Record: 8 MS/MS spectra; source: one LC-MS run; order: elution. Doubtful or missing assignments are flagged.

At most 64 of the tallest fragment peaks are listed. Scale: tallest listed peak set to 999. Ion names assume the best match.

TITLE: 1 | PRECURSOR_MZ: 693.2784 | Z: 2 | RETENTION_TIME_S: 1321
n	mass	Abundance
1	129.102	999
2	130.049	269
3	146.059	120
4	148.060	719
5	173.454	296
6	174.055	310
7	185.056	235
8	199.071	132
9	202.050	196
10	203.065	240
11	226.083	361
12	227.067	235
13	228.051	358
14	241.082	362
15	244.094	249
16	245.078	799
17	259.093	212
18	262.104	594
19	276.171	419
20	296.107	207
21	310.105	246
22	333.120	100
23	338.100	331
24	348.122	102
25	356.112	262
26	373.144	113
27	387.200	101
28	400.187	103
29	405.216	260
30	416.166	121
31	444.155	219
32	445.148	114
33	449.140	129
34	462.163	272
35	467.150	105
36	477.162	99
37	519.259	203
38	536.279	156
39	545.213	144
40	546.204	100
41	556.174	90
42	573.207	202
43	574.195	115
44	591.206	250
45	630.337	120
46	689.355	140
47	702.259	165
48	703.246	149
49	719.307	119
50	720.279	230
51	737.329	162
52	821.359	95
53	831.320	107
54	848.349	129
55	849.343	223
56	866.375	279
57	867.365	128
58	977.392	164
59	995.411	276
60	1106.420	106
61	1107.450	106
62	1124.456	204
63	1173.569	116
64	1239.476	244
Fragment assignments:
mz,ion
148.060,y1
262.104,y2
276.171,b2
405.216,b3
519.259,b4
737.329,b5
866.375,b6
995.411,b7
1124.456,b8
130.049,y1-H2O
244.094,y2-H2O
245.078,y2-NH3
387.200,b3-H2O
719.307,b5-H2O
848.349,b6-H2O
849.343,b6-NH3
977.392,b7-H2O
444.155,internal ENW[+31.9898]-H2O
462.163,internal ENW[+31.9898]
477.162,internal W[+31.9898]EE
591.206,internal ENW[+31.9898]E
Peptide matches:
1. FKENW[+31.9898]EEENE - probable, 90%
Calculated mass: 1384.5419 Da
Cleavages seen: 8 of 9
Precursor neutral mass: 1384.542 Da

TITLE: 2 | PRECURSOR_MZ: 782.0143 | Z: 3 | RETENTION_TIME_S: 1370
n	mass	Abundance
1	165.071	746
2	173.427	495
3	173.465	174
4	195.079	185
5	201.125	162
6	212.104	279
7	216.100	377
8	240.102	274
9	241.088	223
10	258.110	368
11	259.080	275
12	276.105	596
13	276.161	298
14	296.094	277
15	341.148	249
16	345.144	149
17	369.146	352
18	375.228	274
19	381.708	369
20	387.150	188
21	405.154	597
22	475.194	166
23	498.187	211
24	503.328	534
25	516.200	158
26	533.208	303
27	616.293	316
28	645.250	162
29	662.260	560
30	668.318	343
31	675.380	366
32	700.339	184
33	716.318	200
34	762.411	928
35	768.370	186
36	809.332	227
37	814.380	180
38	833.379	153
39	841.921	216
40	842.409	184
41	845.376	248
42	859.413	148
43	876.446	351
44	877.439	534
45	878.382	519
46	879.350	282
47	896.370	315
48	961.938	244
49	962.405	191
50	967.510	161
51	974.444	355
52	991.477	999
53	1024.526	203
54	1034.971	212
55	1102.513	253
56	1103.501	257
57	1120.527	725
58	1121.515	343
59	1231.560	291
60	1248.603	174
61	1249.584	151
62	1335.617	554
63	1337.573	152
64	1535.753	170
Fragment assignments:
mz,ion
276.161,y2
375.228,y3
503.328,y4
675.380,y6
762.411,y7
381.708,y7++
877.439,y8
991.477,y9
1120.527,y10
1248.603,y11
1335.617,y12
668.318,y12++
1535.753,y14
768.370,y14++
841.921,y15++
1034.971,y18++
276.105,b2
405.154,b3
533.208,b4
662.260,b5
809.332,b6
896.370,b7
859.413,y8-H2O
974.444,y9-NH3
1102.513,y10-H2O
1103.501,y10-NH3
1231.560,y11-NH3
616.293,y11-NH3++
961.938,y17-NH3++
212.104,b2-CH4SO
259.080,b2-NH3
341.148,b3-CH4SO
201.125,internal SL
216.100,internal SQ
240.102,internal QE-H2O
258.110,internal QE
345.144,internal SQE
Peptide matches:
1. M[+15.9949]QEQEFSLSQENN[+0.9840]SGDKVEK - favoured, 80%
2. M[+15.9949]QEQEFSLSQEN[+0.9840]NSGDKVEK - outside chance, 15%
Too few site-determining ions to place the modification firmly.
Precursor neutral mass: 2343.021 Da

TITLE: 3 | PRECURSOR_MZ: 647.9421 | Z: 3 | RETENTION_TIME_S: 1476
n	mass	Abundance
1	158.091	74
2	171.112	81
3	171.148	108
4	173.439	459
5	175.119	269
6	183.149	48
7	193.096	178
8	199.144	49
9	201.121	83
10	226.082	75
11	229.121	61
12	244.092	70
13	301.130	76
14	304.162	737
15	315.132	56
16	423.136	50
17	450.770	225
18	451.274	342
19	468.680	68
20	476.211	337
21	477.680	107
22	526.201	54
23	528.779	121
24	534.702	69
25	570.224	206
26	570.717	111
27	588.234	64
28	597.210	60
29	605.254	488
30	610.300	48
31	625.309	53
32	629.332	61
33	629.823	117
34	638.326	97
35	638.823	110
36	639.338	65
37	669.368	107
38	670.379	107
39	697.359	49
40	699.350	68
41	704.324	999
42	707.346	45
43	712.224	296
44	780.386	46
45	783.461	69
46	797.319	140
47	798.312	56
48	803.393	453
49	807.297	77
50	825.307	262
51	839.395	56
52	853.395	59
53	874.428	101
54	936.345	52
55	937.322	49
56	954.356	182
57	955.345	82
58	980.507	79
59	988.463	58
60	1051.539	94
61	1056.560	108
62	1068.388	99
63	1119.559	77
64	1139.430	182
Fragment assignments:
mz,ion
175.119,y1
304.162,y2
476.211,y4
605.254,y5
704.324,y6
803.393,y7
874.428,y8
988.463,y9
712.224,b6
825.307,b7
954.356,b8
477.680,b8++
1068.388,b9
534.702,b9++
1139.430,b10
570.224,b10++
158.091,y1-NH3
588.234,y5-NH3
807.297,b7-H2O
936.345,b8-H2O
937.322,b8-NH3
468.680,b8-H2O++
171.112,internal AV
171.148,internal VV-CO
199.144,internal VV
226.082,internal EN-H2O
229.121,internal DL
244.092,internal EN
315.132,internal ENA
Peptide matches:
1. SSDC[+47.9847]RDLENAVVEGDER - favoured, 80%
Precursor neutral mass: 1940.804 Da

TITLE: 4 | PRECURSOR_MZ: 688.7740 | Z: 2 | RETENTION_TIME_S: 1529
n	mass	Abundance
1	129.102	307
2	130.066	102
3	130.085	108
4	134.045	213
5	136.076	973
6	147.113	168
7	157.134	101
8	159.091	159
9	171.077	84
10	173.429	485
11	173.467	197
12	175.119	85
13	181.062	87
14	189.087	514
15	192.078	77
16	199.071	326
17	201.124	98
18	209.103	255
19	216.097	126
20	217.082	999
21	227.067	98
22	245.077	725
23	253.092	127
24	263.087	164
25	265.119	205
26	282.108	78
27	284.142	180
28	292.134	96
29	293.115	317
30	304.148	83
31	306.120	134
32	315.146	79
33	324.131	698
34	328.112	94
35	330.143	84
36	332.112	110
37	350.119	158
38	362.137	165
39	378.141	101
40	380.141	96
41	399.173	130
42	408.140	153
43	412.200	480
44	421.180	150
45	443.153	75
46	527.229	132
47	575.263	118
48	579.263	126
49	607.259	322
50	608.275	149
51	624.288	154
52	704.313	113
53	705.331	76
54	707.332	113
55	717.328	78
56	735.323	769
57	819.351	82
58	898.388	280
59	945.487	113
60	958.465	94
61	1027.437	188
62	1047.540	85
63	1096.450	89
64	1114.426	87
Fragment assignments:
mz,ion
134.045,y1
263.087,y2
350.119,y3
209.103,b2
324.131,b3
421.180,b4
607.259,b5
735.323,b6
898.388,b7
1027.437,b8
245.077,y2-H2O
332.112,y3-H2O
306.120,b3-H2O
1096.450,b9-H2O
579.263,a5
189.087,internal ES-CO
199.071,internal ES-H2O
217.082,internal ES
253.092,internal HD
265.119,internal YE-CO
284.142,internal PW
293.115,internal YE
315.146,internal WQ
412.200,internal PWQ
575.263,internal PWQY
136.076,immonium Y
159.091,immonium W
Peptide matches:
1. AHDPWQYESED - secure, 99%
Calculated mass: 1375.5317 Da
Cleavages seen: 9 of 10
Precursor neutral mass: 1375.533 Da

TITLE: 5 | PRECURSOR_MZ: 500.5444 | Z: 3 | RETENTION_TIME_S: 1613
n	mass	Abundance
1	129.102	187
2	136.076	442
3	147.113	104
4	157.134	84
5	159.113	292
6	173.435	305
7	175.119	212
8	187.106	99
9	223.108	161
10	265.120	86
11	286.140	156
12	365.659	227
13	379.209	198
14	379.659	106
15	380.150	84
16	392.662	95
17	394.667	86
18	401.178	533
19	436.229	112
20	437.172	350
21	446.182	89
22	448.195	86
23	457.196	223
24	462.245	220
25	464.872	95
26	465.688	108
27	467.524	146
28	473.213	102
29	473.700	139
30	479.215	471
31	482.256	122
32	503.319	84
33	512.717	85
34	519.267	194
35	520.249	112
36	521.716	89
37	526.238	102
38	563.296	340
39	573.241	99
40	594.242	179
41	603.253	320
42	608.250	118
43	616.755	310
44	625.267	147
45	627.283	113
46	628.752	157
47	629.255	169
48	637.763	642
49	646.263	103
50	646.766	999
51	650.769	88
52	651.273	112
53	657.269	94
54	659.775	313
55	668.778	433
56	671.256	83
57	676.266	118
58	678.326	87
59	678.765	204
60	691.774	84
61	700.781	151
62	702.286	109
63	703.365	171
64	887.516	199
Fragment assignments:
mz,ion
175.119,y1
379.209,y3
526.238,y4
627.283,y5
657.269,y10++
700.781,y11++
187.106,b2
462.245,y4-CH4SO
563.296,y5-CH4SO
668.778,y11-CH4SO++
691.774,y11-H2O++
159.113,a2
136.076,immonium Y
Peptide matches:
1. VSYEIQDTM[+15.9949]FGR with a calcium ion in place of two protons (+37.947 Da); the site is not settled - outside chance, 35%
Precursor neutral mass: 1498.611 Da

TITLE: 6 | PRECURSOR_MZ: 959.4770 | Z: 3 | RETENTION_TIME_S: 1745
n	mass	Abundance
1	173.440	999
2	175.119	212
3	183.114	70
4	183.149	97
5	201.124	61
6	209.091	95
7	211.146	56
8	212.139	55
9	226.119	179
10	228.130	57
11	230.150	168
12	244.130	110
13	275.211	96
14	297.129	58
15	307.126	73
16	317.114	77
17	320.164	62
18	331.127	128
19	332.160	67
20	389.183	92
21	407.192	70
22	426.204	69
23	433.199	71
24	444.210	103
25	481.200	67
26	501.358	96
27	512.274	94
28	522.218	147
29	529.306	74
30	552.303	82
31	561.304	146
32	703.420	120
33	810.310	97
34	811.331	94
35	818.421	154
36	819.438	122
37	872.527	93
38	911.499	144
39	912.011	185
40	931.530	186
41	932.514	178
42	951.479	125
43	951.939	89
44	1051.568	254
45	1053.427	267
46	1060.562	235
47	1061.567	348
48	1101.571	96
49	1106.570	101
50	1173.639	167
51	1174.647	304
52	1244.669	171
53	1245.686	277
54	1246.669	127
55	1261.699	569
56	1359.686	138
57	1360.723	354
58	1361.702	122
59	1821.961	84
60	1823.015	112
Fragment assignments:
mz,ion
275.211,y2
552.303,y4
1051.568,y9
1261.699,y11
911.499,y16++
244.130,b2
407.192,b3
522.218,b4
297.129,b5++
810.310,b7
1053.427,b9
1244.669,y11-NH3
226.119,b2-H2O
389.183,b3-H2O
332.160,internal PSF
561.304,internal PSFTK
Peptide matches:
1. DKYDAGC[+57.0215]GWPSFTKPIATEVVNYKK picked at isotope +2 - probable, 90%
Calculated mass: 2873.4058 Da
Cleavages seen: 10 of 24
Precursor neutral mass: 2875.409 Da (M+2 peak)

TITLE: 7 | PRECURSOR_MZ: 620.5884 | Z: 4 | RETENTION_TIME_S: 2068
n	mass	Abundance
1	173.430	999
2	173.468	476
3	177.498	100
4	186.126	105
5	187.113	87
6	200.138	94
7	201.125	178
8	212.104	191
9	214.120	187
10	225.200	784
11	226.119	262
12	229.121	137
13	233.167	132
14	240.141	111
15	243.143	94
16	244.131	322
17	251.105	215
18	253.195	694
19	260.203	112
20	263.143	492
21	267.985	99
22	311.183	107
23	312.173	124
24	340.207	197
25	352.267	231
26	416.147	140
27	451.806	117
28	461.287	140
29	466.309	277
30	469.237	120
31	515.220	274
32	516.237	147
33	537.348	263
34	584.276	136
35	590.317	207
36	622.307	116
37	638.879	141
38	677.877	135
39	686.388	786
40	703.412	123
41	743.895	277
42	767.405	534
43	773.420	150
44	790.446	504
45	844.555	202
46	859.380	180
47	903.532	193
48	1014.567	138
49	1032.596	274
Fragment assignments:
mz,ion
461.287,y4
590.317,y5
703.412,y6
790.446,y7
903.532,y8
686.388,y12++
743.895,y13++
253.195,b2
352.267,b3
466.309,b4
537.348,b5
767.405,b7
773.420,y7-NH3
1014.567,y9-H2O
677.877,y12-NH3++
225.200,a2
416.147,internal NADD
Peptide matches:
1. [+26.0157]-IIVNADDLLDPNKEISLEDAKK - uncertain, 40%
Precursor neutral mass: 2478.324 Da

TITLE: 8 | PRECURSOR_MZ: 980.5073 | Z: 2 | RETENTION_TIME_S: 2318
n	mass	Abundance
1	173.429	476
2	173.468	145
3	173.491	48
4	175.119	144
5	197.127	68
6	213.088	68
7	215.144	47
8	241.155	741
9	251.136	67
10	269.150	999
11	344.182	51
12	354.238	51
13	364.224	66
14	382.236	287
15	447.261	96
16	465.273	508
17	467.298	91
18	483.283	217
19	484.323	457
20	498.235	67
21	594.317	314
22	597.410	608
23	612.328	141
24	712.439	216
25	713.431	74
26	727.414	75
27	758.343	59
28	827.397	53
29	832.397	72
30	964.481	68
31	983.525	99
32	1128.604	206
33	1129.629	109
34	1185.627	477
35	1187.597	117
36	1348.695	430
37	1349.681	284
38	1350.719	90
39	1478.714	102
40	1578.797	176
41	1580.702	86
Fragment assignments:
mz,ion
175.119,y1
484.323,y4
597.410,y5
712.439,y6
1128.604,y10
1185.627,y11
1348.695,y12
1578.797,y14
269.150,b2
382.236,b3
483.283,b4
612.328,b5
832.397,b7
467.298,y4-NH3
251.136,b2-H2O
364.224,b3-H2O
465.273,b4-H2O
594.317,b5-H2O
241.155,a2
354.238,a3
344.182,internal LTE
Peptide matches:
1. [+26.0157]-ELLTEYGFPGDDIPVIR - probable, 85%
Calculated mass: 1958.9989 Da
Cleavages seen: 10 of 16
Precursor neutral mass: 1959.000 Da

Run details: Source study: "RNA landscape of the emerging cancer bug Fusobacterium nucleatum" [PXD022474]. Sample species: Fusobacterium nucleatum subsp. nucleatum ATCC 23726. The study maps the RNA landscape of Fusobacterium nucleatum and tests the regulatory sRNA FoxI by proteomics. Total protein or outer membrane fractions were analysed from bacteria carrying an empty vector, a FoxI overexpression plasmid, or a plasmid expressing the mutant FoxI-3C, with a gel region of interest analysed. The digest was prepared with trypsin. Fragment spectra were generated by HCD and measured on Orbitrap Fusion.